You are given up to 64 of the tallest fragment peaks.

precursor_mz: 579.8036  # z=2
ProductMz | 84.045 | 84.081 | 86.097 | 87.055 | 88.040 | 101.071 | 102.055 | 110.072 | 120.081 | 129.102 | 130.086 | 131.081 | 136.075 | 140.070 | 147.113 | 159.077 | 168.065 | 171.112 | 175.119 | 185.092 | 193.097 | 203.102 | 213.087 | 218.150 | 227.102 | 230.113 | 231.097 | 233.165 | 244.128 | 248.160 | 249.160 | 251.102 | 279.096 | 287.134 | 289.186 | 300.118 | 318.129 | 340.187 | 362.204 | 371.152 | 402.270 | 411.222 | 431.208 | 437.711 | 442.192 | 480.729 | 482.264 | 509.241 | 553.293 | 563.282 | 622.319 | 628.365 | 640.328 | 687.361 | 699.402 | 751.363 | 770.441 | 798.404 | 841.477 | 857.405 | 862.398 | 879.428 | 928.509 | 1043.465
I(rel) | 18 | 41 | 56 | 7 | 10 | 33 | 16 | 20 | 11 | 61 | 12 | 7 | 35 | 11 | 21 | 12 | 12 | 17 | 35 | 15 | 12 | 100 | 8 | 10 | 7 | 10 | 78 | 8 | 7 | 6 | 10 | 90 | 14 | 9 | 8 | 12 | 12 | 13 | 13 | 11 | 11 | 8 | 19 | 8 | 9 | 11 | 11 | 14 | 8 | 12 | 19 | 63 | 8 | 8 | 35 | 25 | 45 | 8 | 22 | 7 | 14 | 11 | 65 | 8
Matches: {"TESAAAPELAAK": "99%"}
PTMs: none; Cleavages seen: 9 of 11; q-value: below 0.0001; Precursor neutral mass: 1157.593 Da
Annotated peaks: {"84.045": "immonium E-H2O", "84.081": "immonium K-NH3", "86.097": "immonium L/I", "102.055": "immonium E", "129.102": "y1-H2O", "130.086": "y1-NH3", "131.081": "int. SA-CO", "147.113": "y1", "159.077": "int. SA", "203.102": "a2", "213.087": "b2-H2O", "218.150": "y2", "227.102": "int. PE", "230.113": "int. SAA", "231.097": "b2", "289.186": "y3", "300.118": "b3-H2O", "318.129": "b3", "340.187": "int. PEL", "371.152": "b4-H2O", "402.270": "y4", "411.222": "int. APEL", "442.192": "b5-H2O", "482.264": "int. PELAA", "628.365": "y6", "699.402": "y7", "770.441": "y8", "841.477": "y9", "928.509": "y10"}
Another precursor seems to contribute: DYQELM(+15.99)NTK [z=2] - y2 248.160, b2 279.096, y3 362.204, y4 509.241, y5 622.319, y6 751.363, y7 879.428

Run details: The sample originates from Nasonia vitripennis. For digestion, trypsin was used. MS/MS acquired on Q Exactive HF.